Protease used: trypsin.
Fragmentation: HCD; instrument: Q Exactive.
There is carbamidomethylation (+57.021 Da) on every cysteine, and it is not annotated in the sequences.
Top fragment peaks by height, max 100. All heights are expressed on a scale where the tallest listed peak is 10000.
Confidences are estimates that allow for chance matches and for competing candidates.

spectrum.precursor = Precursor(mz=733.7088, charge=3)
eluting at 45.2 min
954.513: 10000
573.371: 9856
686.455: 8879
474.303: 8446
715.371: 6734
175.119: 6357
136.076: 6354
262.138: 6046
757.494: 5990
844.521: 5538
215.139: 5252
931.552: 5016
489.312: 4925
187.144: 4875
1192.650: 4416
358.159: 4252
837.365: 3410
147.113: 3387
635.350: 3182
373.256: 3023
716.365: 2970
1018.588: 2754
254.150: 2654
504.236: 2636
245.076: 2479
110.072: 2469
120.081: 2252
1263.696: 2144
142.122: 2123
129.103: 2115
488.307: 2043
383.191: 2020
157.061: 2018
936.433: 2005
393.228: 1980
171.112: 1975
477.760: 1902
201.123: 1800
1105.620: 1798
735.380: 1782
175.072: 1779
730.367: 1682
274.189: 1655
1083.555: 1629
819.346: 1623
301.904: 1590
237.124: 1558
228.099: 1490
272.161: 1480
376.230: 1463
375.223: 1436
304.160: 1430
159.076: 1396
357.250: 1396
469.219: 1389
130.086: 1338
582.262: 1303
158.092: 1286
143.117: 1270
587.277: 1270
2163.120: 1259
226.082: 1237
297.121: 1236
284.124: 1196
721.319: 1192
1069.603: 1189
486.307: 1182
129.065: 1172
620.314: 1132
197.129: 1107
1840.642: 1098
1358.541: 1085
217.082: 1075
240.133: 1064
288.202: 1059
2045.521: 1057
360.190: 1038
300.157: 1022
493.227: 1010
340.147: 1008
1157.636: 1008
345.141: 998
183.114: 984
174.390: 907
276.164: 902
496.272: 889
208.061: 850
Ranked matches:
* ITYDSEQVASSSSSALVTVVR, probability 0.99
Mods: none; Elemental formula: C93H155N25O36; Theoretical neutral mass: 2198.1067 Da; Precursor error: -0.9 ppm; Matched intensity: 51%; Backbone bonds with an ion: 16 of 20; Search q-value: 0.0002; Order not fixed by the main ion series: I1-T2, Y3-D4, S5-Q7
Ion assignments:
136.076,Imm-Y
143.117,internal VA-CO
157.061,internal SS-H2O
158.092,y1-NH3
159.076,internal AS
171.112,internal VA
175.072,internal SS
175.119,y1
183.114,internal VT-H2O
187.144,a2
197.129,b2-H2O
201.123,internal VT
215.139,b2
217.082,internal SE
254.150,internal SAL-H2O
272.161,internal SAL
274.189,y2
345.141,internal SEQ
360.190,b3-H2O
373.256,y3
474.303,y4
493.227,b4
573.371,y5
686.455,y6
757.494,y7
819.346,b7-H2O
837.365,b7
844.521,y8
931.552,y9
936.433,b8
1018.588,y10
1105.620,y11
1192.650,y12
1263.696,y13